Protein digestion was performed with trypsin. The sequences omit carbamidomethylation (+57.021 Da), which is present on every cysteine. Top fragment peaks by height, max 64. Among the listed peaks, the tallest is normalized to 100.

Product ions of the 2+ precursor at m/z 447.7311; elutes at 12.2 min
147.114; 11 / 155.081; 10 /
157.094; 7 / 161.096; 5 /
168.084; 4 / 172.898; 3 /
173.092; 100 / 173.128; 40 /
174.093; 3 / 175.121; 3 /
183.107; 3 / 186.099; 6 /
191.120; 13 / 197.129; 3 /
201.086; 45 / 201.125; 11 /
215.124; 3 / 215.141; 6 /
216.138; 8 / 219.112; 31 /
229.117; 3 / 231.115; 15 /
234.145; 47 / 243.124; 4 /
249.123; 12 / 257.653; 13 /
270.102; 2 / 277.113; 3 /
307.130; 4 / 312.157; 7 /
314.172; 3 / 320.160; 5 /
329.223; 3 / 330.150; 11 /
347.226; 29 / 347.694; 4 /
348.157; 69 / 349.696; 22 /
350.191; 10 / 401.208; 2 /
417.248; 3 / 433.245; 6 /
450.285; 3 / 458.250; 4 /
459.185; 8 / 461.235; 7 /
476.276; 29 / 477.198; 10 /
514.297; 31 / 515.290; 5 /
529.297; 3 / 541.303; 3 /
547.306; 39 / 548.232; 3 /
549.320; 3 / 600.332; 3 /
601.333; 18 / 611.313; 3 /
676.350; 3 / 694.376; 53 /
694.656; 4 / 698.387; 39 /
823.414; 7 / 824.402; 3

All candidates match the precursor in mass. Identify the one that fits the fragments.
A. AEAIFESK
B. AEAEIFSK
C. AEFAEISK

Chosen: C (AEFAEISK).

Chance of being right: 99%
Explained peaks: 147.114 -> y1, 234.145 -> y2, 347.226 -> y3, 476.276 -> y4, 547.306 -> y5, 694.376 -> y6, 347.694 -> y6²⁺, 823.414 -> y7, 201.086 -> b2, 348.157 -> b3, 548.232 -> b5, 216.138 -> y2-H2O, 329.223 -> y3-H2O, 458.250 -> y4-H2O, 529.297 -> y5-H2O, 676.350 -> y6-H2O, 330.150 -> b3-H2O, 173.092 -> a2, 320.160 -> a3, 173.128 -> int(IS-CO), 191.120 -> int(FA-CO), 201.125 -> int(IS), 219.112 -> int(FA), 249.123 -> int(EF-CO), 277.113 -> int(EF), 314.172 -> int(AEI), 401.208 -> int(AEIS), 461.235 -> int(FAEI), 477.198 -> int(EFAE), 174.093 -> a2+i